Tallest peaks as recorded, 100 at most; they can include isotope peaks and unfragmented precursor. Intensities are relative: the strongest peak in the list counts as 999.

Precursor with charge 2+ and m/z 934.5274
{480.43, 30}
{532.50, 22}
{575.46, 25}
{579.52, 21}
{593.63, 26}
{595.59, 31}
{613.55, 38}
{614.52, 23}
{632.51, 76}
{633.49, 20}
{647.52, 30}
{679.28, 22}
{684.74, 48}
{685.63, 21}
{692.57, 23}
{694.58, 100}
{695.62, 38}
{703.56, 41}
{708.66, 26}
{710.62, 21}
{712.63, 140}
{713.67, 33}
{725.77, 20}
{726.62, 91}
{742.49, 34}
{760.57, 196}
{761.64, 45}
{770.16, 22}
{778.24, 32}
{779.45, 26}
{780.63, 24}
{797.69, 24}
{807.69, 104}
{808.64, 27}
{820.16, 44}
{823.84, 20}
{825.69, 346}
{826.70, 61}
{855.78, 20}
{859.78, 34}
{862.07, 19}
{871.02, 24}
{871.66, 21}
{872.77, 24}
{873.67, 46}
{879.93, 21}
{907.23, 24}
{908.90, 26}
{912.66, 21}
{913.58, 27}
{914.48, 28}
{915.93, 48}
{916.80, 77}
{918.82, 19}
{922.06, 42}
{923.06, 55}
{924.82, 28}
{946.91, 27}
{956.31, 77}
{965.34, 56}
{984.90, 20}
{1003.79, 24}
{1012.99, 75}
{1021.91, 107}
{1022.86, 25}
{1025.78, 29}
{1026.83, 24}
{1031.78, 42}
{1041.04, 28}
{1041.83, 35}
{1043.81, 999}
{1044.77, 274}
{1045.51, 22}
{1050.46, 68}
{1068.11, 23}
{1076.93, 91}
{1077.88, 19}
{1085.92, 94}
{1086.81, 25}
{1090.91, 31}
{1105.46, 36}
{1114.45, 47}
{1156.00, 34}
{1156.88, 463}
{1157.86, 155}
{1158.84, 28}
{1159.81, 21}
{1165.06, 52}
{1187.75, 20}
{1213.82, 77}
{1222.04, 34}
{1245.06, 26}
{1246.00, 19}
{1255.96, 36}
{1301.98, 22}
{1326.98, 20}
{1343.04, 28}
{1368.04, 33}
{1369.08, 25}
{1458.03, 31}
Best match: VIVVDSVLPSVLDTGAGAR
Assignment confidence: 99%
Monoisotopic mass: 1867.0415 Da
Cleavages seen: 6 of 18
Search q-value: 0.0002
Neutral mass: 1867.040 Da
Peak identities: y6 532.50, y7 647.52, y8 760.57, y11 1043.81, y12 1156.88, y13 1255.96, b6 613.55, b7 712.63, b8 825.69, b12 1222.04, y11-H2O 1025.78, b6-H2O 595.59, b7-H2O 694.58, b8-H2O 807.69, b11-H2O 1090.91, a8 797.69, b7-H2O M+1 695.62, b7 M+1 713.67, y8 M+1 761.64, b8-H2O M+1 808.64, b8 M+1 826.70, y11-H2O M+1 1026.83, y11 M+1 1044.77, y12 M+1 1157.86

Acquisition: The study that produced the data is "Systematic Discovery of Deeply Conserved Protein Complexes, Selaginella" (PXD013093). Source species: Selaginella moellendorffii. Co-fractionation mass spectrometry of a native protein extract from the spike moss Selaginella moellendorffii to discover conserved protein complexes. One extract from green tissue was separated by size exclusion chromatography and by a triple-column ion exchange series, and each fraction was analysed by LC-MS/MS. Sample details: run type: fraction series; material: green tissue; extract: native protein extract, size exclusion chromatography; fraction: SEC fraction 04. Protease: trypsin. For these measurements the instrument was Orbitrap Fusion Lumos. The fragment scans are low resolution (about ±0.5 m/z).